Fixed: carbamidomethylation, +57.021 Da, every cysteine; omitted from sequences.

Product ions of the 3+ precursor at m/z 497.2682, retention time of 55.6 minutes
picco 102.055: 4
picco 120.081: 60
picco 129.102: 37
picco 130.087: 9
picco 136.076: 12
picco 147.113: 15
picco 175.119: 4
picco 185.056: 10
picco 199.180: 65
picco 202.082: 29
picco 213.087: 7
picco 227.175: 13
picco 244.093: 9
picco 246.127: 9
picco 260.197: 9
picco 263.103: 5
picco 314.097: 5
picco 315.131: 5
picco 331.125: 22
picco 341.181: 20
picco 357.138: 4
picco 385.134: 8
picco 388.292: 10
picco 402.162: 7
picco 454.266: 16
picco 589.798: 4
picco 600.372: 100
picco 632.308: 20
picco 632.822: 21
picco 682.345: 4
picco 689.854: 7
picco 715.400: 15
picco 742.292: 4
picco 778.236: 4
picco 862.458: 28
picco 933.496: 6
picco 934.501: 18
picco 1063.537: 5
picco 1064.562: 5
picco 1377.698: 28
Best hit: ILSNEAFDPDKIK (secure, 99%)
Elemental formula: C67H108N16O22; Calculated mass: 1488.7824 Da; Matched intensity: 77%; Backbone bonds with an ion: 8 of 12; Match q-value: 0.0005; Protein match: Dynein axonemal heavy chain 7 (Dhc36C, A0A6H2EJG3); Residues the ladder does not order: S3-E5, P9-D10
Fragment annotation: 147.113 (y1), 260.197 (y2), 388.292 (y3), 600.372 (y5), 715.400 (y6), 862.458 (y7), 933.496 (y8), 632.308 (y11 2+), 227.175 (b2), 129.102 (y1-H2O), 130.087 (y1-NH3), 199.180 (a2), 202.082 (int. SN), 213.087 (int. DP), 244.093 (int. NE), 263.103 (int. FD), 315.131 (int. NEA), 331.125 (int. SNE), 341.181 (int. PDK), 402.162 (int. SNEA), 454.266 (int. PDKI), 102.055 (imm(E)), 120.081 (imm(F))

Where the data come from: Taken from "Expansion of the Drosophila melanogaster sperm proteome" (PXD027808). The specimen is from Drosophila melanogaster. The sample: strain: w1118; material: sperm from seminal vesicles; time: 7 days old; medium: cornmeal medium. Enzymatic digestion was performed using trypsin. Run on Q Exactive.